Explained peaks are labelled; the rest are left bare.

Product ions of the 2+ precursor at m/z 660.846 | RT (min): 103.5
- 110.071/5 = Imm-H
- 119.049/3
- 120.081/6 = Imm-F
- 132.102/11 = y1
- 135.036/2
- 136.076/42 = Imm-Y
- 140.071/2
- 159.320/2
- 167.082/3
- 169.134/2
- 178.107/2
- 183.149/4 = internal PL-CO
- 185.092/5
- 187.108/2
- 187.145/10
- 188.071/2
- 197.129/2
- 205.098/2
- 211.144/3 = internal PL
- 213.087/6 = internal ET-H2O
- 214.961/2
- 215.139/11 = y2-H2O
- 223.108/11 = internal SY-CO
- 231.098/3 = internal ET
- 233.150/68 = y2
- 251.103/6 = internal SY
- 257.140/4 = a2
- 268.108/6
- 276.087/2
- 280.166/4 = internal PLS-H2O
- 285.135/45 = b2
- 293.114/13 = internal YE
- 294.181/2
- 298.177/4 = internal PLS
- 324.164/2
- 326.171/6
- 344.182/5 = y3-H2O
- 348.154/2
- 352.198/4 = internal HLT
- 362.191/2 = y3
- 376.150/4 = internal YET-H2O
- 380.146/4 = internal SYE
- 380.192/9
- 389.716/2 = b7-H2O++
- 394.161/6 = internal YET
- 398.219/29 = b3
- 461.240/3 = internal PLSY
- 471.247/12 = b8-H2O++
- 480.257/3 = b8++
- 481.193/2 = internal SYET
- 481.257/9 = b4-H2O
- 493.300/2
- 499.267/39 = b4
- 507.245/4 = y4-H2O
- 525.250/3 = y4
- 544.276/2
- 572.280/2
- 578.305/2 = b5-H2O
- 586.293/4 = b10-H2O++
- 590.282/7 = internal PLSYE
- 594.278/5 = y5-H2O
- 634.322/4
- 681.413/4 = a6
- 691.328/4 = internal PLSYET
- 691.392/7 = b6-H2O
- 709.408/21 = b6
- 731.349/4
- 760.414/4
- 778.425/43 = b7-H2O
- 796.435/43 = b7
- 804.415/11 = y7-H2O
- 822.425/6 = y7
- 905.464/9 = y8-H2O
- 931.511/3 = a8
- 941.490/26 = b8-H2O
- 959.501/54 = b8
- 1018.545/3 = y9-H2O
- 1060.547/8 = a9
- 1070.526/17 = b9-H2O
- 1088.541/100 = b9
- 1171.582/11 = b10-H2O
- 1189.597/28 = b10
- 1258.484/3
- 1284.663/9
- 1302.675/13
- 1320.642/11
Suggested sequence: FHLTPLSYETL
Confidence in the match: 0.99
Formula: C63H93N13O18
Theoretical neutral mass: 1319.6762 Da
Share of listed intensity explained: 87%
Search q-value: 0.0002
Residues the ladder does not order: F1-H2, P5-L6

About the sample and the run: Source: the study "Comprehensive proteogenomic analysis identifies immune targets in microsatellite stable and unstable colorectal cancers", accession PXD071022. Sampled organism(s): Homo sapiens. Conditions of this sample: material: primary tumor tissue (colon); clinical group: colorectal adenocarcinoma; extract: HLA class I peptides (W6/32 immunoprecipitation). The samples were not digested with a protease. Spectrometer: Orbitrap Ascend.